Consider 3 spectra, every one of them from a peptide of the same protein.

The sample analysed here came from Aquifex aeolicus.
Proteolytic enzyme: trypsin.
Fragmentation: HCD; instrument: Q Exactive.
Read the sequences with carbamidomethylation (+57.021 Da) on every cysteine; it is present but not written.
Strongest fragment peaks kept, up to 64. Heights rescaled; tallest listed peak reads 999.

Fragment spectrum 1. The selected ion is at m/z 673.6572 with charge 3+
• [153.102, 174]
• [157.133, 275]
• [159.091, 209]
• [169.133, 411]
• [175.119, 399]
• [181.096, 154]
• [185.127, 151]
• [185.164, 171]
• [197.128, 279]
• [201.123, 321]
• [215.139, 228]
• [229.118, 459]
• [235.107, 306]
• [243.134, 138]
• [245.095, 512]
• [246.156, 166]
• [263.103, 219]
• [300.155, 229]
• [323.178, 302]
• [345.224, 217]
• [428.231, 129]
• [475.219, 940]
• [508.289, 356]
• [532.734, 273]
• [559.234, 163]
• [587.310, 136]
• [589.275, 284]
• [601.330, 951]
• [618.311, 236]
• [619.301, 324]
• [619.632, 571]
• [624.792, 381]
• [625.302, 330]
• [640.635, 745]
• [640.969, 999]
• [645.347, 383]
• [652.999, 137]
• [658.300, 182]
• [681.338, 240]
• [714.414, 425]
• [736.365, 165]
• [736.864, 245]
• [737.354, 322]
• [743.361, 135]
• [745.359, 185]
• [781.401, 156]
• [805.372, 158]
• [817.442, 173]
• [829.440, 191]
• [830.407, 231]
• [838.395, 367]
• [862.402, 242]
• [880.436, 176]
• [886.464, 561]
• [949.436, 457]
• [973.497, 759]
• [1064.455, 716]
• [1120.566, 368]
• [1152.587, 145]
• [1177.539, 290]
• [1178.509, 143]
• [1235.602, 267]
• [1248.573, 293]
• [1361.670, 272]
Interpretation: VPM(+15.99)WQLAIDSGCHYVAR (prob. 99%)
Peak annotations: 175.119 y1 | 246.156 y2 | 345.224 y3 | 508.289 y4 | 645.347 y5 | 323.178 y5^2+ | 805.372 y6 | 862.402 y7 | 949.436 y8 | 475.219 y8^2+ | 1064.455 y9 | 532.734 y9^2+ | 1177.539 y10 | 589.275 y10^2+ | 1248.573 y11 | 624.792 y11^2+ | 1361.670 y12 | 681.338 y12^2+ | 745.359 y13^2+ | 838.395 y14^2+ | 640.635 y16^3+ | 197.128 b2 | 658.300 b5 | 736.365 y13-H2O^2+ | 169.133 a2 | 157.133 int LA-CO | 185.127 int LA | 201.123 int ID-CO | 229.118 int ID | 245.095 int PM(+15.99) | 300.155 int AID | 428.231 int WQL | 559.234 int PM(+15.99)WQ | 159.091 Imm-W | 640.969 y16^3+ iso1 | 736.864 y13-H2O^2+ iso1

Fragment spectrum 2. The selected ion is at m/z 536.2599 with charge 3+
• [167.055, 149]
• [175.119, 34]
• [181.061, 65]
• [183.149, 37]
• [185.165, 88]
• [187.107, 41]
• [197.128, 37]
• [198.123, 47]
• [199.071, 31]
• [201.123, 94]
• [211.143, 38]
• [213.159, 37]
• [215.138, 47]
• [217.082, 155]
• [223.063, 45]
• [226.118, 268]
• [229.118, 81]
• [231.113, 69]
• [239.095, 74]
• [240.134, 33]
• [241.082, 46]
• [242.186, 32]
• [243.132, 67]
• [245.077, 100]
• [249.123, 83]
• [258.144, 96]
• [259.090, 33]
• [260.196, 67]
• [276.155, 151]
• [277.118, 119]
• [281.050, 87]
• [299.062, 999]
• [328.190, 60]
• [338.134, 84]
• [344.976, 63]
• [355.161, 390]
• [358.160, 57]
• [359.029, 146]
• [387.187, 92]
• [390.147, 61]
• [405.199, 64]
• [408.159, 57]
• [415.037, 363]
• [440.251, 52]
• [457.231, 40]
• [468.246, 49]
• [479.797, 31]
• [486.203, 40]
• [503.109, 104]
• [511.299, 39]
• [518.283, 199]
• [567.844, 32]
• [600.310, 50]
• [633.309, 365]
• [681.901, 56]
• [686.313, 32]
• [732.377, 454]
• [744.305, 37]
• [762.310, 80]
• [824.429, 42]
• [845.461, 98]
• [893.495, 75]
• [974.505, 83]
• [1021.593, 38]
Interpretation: EFMPQEIVDLEEK (prob. 99%)
Peak annotations: 276.155 y2 | 405.199 y3 | 518.283 y4 | 633.309 y5 | 732.377 y6 | 845.461 y7 | 974.505 y8 | 600.310 y10^2+ | 277.118 b2 | 408.159 b3 | 762.310 b6 | 258.144 y2-H2O | 387.187 y3-H2O | 390.147 b3-H2O | 744.305 b6-H2O | 249.123 a2 | 355.161 int PQE | 358.160 int DLE | 457.231 int EIVD | 468.246 int PQEI | 486.203 int MPQE

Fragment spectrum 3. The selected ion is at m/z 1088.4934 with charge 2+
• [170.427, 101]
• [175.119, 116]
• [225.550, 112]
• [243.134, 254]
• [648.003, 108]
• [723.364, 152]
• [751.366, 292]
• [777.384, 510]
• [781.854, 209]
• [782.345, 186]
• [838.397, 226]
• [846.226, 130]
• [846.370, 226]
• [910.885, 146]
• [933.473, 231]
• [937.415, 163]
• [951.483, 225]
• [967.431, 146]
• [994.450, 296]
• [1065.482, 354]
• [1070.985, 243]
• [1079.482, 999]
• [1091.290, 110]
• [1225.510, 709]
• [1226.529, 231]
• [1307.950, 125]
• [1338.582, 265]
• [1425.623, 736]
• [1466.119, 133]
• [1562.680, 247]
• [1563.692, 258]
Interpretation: ELIEEHSLCAGCPESAAFR (prob. 99%)
Peak annotations: 175.119 y1 | 777.384 y7 | 937.415 y8 | 994.450 y9 | 1065.482 y10 | 1225.510 y11 | 1338.582 y12 | 1425.623 y13 | 1562.680 y14 | 781.854 y14^2+ | 846.370 y15^2+ | 910.885 y16^2+ | 967.431 y17^2+ | 243.134 b2 | 751.366 b6 | 838.397 b7 | 951.483 b8 | 933.473 b8-H2O | 723.364 a6 | 1079.482 prec-H2O^2+ | 1563.692 y14 iso1

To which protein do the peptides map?
Ferredoxin oxidoreductase beta subunit (forB1, O67255).

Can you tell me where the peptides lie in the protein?
EFMPQEIVDLEEK (14-26), ELIEEHSLCAGCPESAAFR (44-62), VPMWQLAIDSGCHYVAR (190-206).

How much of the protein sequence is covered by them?
The covered part amounts to 49 of 286 residues (17%).